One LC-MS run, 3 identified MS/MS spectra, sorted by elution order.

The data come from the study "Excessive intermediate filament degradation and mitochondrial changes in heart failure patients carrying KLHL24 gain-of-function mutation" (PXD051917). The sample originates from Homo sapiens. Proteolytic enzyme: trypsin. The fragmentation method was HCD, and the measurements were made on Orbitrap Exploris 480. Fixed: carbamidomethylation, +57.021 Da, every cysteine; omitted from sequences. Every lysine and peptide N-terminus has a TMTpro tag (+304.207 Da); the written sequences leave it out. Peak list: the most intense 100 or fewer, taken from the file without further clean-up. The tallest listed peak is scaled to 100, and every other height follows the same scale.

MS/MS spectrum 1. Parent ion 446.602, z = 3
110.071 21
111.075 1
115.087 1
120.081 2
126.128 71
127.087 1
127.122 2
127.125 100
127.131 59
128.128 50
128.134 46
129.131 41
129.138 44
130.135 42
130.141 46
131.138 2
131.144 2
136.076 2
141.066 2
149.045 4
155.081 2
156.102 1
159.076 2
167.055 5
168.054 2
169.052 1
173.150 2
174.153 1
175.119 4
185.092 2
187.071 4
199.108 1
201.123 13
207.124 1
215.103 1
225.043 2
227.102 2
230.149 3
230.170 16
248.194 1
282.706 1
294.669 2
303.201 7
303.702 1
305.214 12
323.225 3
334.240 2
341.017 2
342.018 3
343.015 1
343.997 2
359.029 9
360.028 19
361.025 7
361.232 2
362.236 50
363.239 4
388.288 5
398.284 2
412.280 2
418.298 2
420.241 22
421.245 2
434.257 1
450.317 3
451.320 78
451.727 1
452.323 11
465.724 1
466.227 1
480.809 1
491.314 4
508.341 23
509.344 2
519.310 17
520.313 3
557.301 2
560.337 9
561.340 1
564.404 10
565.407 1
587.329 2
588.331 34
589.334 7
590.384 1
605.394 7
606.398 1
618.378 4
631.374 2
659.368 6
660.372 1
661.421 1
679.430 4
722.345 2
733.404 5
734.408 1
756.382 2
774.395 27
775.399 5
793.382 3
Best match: GPEADIK [confident]
Calculated mass: 1336.7848 Da
Backbone bonds with an ion: 5 of 6
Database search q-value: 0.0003
Species: Homo sapiens
Fragment annotation: tag reporter (127.125), y(1) (451.320), tag reporter (126.128), tag reporter (127.131), tag reporter (128.128), b(1) (362.236), tag reporter (130.141), tag reporter (128.134), tag reporter (129.138), tag reporter (130.135), tag reporter (129.131), b(3) (588.331), b(5) (774.395), cleaved tag (305.214), y(1) M+1 (452.323), y(2) (564.404), a(3) (560.337), b(3) M+1 (589.334), b(4) (659.368), b(5) M+1 (775.399), b(1) M+1 (363.239), AD internal (187.071), y(3) (679.430), PE internal (227.102), tag reporter (131.138), tag reporter (127.122), AD-CO internal (159.076), a(1) (334.240), tag reporter (131.144), b(5)-H2O (756.382), a(4) (631.374), PE-CO internal (199.108), a(3) M+1 (561.340), y(2) M+1 (565.407), y(2) 2+ (282.706), b(4) M+1 (660.372), y(3)-H2O (661.421)

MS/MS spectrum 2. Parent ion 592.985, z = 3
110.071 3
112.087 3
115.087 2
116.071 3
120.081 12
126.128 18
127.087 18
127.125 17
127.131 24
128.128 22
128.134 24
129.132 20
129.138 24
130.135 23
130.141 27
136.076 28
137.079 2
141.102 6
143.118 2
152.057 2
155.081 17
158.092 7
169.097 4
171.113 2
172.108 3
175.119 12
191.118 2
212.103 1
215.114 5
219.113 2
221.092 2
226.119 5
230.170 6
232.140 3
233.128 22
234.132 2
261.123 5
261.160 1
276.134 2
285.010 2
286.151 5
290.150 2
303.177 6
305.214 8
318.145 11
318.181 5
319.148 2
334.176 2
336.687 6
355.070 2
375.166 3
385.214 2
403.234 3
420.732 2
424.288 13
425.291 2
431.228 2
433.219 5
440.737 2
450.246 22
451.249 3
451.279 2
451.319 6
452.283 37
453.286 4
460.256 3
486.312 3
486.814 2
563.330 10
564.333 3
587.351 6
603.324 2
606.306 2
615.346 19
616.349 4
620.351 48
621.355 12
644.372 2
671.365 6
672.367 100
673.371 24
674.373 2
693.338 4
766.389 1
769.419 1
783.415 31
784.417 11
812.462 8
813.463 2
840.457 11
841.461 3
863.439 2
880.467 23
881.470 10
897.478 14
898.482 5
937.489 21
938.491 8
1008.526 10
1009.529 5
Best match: FYGPAGPYGIFAGR [confident]
Calculated mass: 1775.9320 Da
Backbone bonds with an ion: 13 of 13
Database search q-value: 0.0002
Species: Homo sapiens
Fragment annotation: b(3) (672.367), y(6) (620.351), b(1) (452.283), y(7) (783.415), Imm-Y (136.076), tag reporter (130.141), b(3) M+1 (673.371), tag reporter (128.134), tag reporter (127.131), tag reporter (129.138), y(8) (880.467), tag reporter (130.135), tag reporter (128.128), y(4) (450.246), PY-CO internal (233.128), y(9) (937.489), tag reporter (129.132), b(2) (615.346), tag reporter (126.128), GP-CO internal (127.087), tag reporter (127.125), GP internal (155.081), b(6) (897.478), a(1) (424.288), Imm-F (120.081), y(1) (175.119), y(6) M+1 (621.355), y(7) M+1 (784.417), YGP internal (318.145), b(5) (840.457), y(10) (1008.526), y(8) M+1 (881.470), y(5) (563.330), y(9) M+1 (938.491), cleaved tag (305.214), a(5) (812.462), y(1)-NH3 (158.092), y(3) (303.177), PA-CO internal (141.102), a(2) (587.351), y(2)-NH3 (215.114), y(3)-NH3 (286.151), b(6) M+1 (898.482), GPA internal (226.119), y(4)-NH3 (433.219), y(10) M+1 (1009.529), GIF internal (318.181), PY internal (261.123), b(1) M+1 (453.286), b(2) M+1 (616.349), PA internal (169.097), y(2) (232.140), GPYG internal (375.166), y(4) M+1 (451.249), Imm-R-NH3 (112.087), y(5) M+1 (564.333), b(5) M+1 (841.461), y(8) 2+ (440.737), a(3) (644.372), FA-CO internal (191.118), PYGI internal (431.228), GI-CO internal (143.118), FA internal (219.113), YGI internal (334.176), b(3) M+2 (674.373), a(5) M+1 (813.463), YG internal (221.092), y(6)-NH3 (603.324), y(8)-NH3 (863.439), PY-CO internal M+1 (234.132), YGP internal M+1 (319.148), Imm-Y M+1 (137.079), a(1) M+1 (425.291), FAG internal (276.134), GI internal (171.113), IF internal (261.160), b(4) (769.419), y(7)-NH3 (766.389)

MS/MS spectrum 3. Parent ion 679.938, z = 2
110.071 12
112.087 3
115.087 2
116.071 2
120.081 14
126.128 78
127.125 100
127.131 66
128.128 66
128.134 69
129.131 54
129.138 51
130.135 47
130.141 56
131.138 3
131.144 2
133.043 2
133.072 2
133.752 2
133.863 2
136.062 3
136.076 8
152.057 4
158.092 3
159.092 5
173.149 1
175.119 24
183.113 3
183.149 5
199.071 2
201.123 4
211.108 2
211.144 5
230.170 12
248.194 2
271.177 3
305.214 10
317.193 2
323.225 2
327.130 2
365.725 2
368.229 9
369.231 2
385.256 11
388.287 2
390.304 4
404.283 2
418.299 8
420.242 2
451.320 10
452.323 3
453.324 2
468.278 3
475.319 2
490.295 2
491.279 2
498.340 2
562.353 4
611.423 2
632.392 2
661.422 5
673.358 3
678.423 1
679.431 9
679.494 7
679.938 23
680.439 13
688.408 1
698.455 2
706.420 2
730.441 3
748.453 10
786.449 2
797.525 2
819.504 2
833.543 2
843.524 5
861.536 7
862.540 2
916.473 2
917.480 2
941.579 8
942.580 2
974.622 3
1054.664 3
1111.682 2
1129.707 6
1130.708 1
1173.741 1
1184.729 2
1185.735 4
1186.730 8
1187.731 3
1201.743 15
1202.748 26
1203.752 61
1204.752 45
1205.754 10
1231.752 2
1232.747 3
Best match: LGSVSLIPLR [confident]
Calculated mass: 1357.8618 Da
Backbone bonds with an ion: 8 of 9
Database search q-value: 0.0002
Species: Homo sapiens
Fragment annotation: tag reporter (127.125), tag reporter (126.128), tag reporter (128.134), tag reporter (127.131), tag reporter (128.128), tag reporter (130.141), tag reporter (129.131), tag reporter (129.138), tag reporter (130.135), y(1) (175.119), parent 2+ (679.938), parent 2+ M+1 (680.439), y(3) (385.256), b(5) (748.453), cleaved tag (305.214), y(3)-NH3 (368.229), b(1) (418.299), y(9) (941.579), b(6) (861.536), b(6)-H2O (843.524), b(4) (661.422), b(3) (562.353), a(1) (390.304), b(5)-H2O (730.441), tag reporter (131.138), y(1)-NH3 (158.092), b(7) (974.622), y(2)-NH3 (271.177), Imm-R-NH3 (112.087), tag reporter (131.144), y(6) (698.455), y(9) M+1 (942.580), y(4) (498.340), a(6) (833.543), y(5) (611.423), b(6) M+1 (862.540), b(2) (475.319), y(7) (797.525), y(3)-NH3 M+1 (369.231)